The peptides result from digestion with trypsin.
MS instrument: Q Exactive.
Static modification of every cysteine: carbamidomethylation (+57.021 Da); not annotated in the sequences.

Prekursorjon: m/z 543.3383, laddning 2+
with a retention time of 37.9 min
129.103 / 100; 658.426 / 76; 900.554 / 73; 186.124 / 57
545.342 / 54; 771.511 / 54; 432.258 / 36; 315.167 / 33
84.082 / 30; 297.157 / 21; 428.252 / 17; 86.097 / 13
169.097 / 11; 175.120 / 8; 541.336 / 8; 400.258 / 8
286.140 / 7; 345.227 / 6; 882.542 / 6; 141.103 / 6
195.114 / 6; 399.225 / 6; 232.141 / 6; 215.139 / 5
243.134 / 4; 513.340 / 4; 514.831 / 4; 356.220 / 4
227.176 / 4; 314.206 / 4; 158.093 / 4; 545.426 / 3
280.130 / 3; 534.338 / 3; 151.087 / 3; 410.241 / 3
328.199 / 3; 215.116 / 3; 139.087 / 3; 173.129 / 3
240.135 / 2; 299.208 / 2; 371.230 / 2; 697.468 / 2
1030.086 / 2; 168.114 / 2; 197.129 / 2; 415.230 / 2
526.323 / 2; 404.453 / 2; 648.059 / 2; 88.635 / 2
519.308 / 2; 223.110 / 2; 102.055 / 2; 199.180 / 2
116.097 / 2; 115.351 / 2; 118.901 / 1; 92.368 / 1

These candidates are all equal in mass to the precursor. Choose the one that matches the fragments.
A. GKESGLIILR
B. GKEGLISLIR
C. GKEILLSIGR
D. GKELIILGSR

(C)

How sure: 99%
Explained peaks:
84.08,imm(K-NH3)
86.10,imm(L/I)
102.06,imm(E)
158.09,y(1)-NH3
168.11,b(2)-H2O
169.10,b(2)-NH3
175.12,y(1)
186.12,b(2)
199.18,int(IL-CO)
215.12,y(2)-NH3
215.14,int(EI-CO)
227.18,int(IL)
232.14,y(2)
243.13,int(EI)
297.16,b(3)-H2O
314.21,int(LLS)
315.17,b(3)
328.20,y(3)-NH3
345.23,y(3)
356.22,int(EIL)
371.23,b(7)++
400.26,a(4)
410.24,b(4)-H2O
415.23,y(4)-NH3
428.25,b(4)
432.26,y(4)
513.34,a(5)
514.83,y(9)++
534.34,precursor-H2O++
541.34,b(5)
545.34,y(5)
658.43,y(6)
771.51,y(7)
882.54,y(8)-H2O
900.55,y(8)